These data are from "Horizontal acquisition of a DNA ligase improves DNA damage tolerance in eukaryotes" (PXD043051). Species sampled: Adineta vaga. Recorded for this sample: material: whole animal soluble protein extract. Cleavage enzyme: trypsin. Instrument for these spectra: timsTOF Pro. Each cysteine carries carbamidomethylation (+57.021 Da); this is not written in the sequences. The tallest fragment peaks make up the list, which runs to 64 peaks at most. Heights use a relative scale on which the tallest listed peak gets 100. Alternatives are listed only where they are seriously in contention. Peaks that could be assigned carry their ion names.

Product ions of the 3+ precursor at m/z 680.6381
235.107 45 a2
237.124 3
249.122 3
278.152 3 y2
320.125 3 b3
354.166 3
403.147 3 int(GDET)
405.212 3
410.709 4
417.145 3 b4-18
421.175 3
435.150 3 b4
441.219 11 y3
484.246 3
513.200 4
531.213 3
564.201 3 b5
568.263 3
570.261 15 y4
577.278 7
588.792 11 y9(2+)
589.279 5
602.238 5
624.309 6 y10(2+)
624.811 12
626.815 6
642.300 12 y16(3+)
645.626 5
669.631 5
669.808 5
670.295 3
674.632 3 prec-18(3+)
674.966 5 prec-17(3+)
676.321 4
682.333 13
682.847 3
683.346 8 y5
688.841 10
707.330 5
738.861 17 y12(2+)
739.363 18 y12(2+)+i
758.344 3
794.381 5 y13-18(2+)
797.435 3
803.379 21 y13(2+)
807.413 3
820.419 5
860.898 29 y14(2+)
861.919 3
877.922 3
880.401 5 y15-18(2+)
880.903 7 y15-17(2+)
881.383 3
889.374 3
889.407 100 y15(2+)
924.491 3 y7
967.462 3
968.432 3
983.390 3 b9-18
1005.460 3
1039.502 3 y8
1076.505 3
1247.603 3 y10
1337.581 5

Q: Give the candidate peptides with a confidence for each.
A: {"DFGDETQAHDQLLEYMK": "near certain, 99%"}